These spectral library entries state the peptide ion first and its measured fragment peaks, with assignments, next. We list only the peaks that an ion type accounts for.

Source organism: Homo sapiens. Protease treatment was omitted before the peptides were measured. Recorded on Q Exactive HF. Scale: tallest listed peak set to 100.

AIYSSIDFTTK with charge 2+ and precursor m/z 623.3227
120.081 2 Imm-F
129.103 8 y(1)-H2O
136.076 22 Imm-Y
157.134 32 a(2)
185.129 13 b(2)
223.109 4 internal YS-CO
251.103 4 internal YS
348.193 3 b(3)
349.209 3 y(3)
435.225 1 b(4)
496.279 6 y(4)
611.306 9 y(5)
724.391 8 y(6)
793.412 3 y(7)-H2O
811.423 27 y(7)
880.444 3 y(8)-H2O
898.455 54 y(8)
1043.508 10 y(9)-H2O
1061.518 100 y(9)
Confidence: high, 99%

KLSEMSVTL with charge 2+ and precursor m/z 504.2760
132.102 39 y(1)
173.129 7 internal LS-CO
201.124 7 internal LS
215.140 10 y(2)-H2O
233.150 74 y(2)
242.187 3 b(2)
429.724 3 b(8)-H2O++
435.155 3 internal SEMS
458.262 4 b(4)
589.303 16 b(5)
658.325 24 b(6)-H2O
676.335 40 b(6)
747.409 24 a(7)
748.356 5 y(7)-H2O
757.394 31 b(7)-H2O
775.404 100 b(7)
848.459 7 a(8)
858.442 31 b(8)-H2O
876.452 73 b(8)
Confidence: high, 99%

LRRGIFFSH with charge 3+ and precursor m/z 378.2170
110.072 50 Imm-H
120.081 31 Imm-F
156.077 51 y(1)
225.099 8 y(2)-H2O
243.110 12 y(2)
253.167 3 b(2)-NH3
390.179 7 y(3)
426.295 4 b(3)
455.322 5 a(4)
466.290 17 b(4)-NH3
483.317 5 b(4)
537.248 9 y(4)
568.406 9 a(5)
579.375 21 b(5)-NH3
596.402 5 b(5)
715.476 37 a(6)
726.444 22 b(6)-NH3
743.471 29 b(6)
862.544 63 a(7)
873.513 3 b(7)-NH3
890.539 26 b(7)
949.576 87 a(8)
959.561 33 b(8)-H2O
977.572 33 b(8)
1002.531 5 y(8)-NH3
1132.641 100 p
Confidence: high, 99%

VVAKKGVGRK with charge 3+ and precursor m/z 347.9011
129.103 72 y(1)-H2O
171.150 28 a(2)
199.144 5 b(2)
314.201 7 y(6)-NH3++
360.237 5 y(3)
459.305 4 y(4)
499.301 5 y(5)-NH3
516.326 78 y(5)
627.395 4 y(6)-NH3
644.422 100 y(6)
772.516 42 y(7)
843.551 75 y(8)
942.622 45 y(9)
Confidence: high, 99%